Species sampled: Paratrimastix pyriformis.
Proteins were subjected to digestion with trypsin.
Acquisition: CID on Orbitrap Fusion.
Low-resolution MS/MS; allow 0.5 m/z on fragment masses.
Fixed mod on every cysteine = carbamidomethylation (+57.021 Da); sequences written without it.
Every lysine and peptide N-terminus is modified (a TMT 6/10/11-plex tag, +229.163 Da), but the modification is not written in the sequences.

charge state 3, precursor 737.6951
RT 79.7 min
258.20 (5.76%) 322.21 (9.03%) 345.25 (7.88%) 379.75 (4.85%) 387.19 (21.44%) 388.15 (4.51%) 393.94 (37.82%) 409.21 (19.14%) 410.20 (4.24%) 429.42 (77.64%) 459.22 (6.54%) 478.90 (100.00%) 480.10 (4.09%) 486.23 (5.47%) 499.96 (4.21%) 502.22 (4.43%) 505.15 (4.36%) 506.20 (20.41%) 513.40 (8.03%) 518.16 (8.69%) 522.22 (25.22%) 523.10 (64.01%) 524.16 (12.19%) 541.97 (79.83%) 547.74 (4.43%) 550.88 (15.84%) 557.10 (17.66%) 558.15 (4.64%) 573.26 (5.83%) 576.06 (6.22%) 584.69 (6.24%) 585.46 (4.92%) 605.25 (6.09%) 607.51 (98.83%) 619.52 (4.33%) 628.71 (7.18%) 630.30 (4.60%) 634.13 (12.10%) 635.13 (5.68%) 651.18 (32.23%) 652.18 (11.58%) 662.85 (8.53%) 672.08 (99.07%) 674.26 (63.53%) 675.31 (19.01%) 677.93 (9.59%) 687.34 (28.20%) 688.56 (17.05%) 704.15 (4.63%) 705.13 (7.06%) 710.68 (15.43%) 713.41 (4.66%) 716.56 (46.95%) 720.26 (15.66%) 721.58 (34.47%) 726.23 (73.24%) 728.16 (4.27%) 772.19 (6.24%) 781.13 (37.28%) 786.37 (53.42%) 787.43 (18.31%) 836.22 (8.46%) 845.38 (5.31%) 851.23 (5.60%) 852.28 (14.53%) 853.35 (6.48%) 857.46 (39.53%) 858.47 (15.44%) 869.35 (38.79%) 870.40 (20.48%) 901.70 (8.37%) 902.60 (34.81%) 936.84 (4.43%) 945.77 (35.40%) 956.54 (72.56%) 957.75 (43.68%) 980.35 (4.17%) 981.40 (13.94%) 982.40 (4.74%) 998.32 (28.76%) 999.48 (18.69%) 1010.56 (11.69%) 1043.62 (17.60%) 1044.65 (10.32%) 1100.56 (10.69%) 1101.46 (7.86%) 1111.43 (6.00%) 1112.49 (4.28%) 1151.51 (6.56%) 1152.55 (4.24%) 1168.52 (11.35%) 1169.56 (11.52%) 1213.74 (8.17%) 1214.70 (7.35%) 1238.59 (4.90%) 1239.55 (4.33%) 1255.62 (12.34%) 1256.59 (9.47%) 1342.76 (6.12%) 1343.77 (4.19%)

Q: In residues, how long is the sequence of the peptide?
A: Residues: 20.

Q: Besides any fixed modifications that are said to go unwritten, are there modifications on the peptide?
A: Yes, as follows: oxidation on M19.

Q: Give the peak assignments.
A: 478.90 is b9++ | 672.08 is b13++ | 607.51 is b12++ | 541.97 is b11-H2O++ | 956.54 is b9 | 523.10 is y4 | 786.37 is b7 | 857.46 is b8 | 869.35 is y7 | 781.13 is b15++ | 945.77 is b18++ | 651.18 is y5 | 998.32 is y8 | 687.34 is b6 | 522.22 is b10++ | 870.40 is y7 iso1 | 506.20 is y4-NH3 | 409.21 is y3 | 999.48 is y8 iso1 | 787.43 is b7 iso1 | 1043.62 is b10 | 550.88 is b11++ | 720.26 is y6-H2O | 858.47 is b8 iso1 | 852.28 is y7-NH3 | 981.40 is y8-NH3 | 1255.62 is y11 | 524.16 is y4 iso1 | 634.13 is y5-NH3 | 652.18 is y5 iso1 | 1168.52 is y10 | 1100.56 is b11 | 1044.65 is b10 iso1 | 677.93 is y12++ | 1256.59 is y11 iso1 | 322.21 is y2 | 662.85 is b13-H2O++ | 1213.74 is b12 | 513.40 is b10-H2O++ | 1101.46 is b11 iso1 | 1214.70 is b12 iso1 | 853.35 is y7-NH3 iso1 | 584.69 is y10++ | 1342.76 is b13 | 1111.43 is y9 | 573.26 is b4 | 635.13 is y5-NH3 iso1 | 851.23 is y7-H2O | 982.40 is y8-NH3 iso1 | 713.41 is y13++ | 630.30 is b5 | 502.22 is b3 | 505.15 is y4-H2O | 1112.49 is y9 iso1 | 410.20 is y3 iso1 | 1343.77 is b13 iso1 | 980.35 is y8-H2O

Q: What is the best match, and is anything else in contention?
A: ASNAGGVAVSGLEMSQNSM(+15.99)R
Chance of being right: 99%

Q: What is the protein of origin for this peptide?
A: Glutamate dehydrogenase (PAPYR_6291, A0ABQ8UHX7), residues 370 to 389; the same sequence is also encoded elsewhere (other genes: 1).

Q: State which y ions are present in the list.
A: y2, y3, y4, y5, y7, y8, y9, y10, y11, y12 and y13.

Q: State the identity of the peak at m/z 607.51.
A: The peak at m/z 607.51 belongs to b12++, i.e. the first 12 residues (ASNAGGVAVSGL), charge 2+.

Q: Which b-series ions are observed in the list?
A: b3, b4, b5, b6, b7, b8, b9, b10, b11, b12, b13, b15 and b18.